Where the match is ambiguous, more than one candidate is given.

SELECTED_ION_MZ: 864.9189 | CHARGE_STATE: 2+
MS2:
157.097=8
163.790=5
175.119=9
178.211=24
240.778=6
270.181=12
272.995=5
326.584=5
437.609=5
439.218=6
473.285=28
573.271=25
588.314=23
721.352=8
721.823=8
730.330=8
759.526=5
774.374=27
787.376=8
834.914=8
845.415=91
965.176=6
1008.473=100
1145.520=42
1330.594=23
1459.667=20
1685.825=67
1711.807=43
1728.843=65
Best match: (carb)-LIEGQHYAADDVAQR - favoured, 80%
Measured neutral mass: 1727.823 Da
Peaks accounted for: 175.119 [y1]; 473.285 [y4]; 588.314 [y5]; 774.374 [y7]; 845.415 [y8]; 1008.473 [y9]; 1145.520 [y10]; 573.271 [y10^2+]; 1330.594 [y12]; 1459.667 [y13]; 730.330 [y13^2+]; 157.097 [b1]; 270.181 [b2]; 721.352 [b6]; 721.823 [y13-NH3^2+]

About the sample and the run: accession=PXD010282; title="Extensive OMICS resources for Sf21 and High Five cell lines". Species in the dataset: Spodoptera frugiperda and Trichoplusia ni. Proteins were proteolysed with trypsin. The peak lists were processed by MaxQuant, which moves fragments of known charge to their 1+ m/z.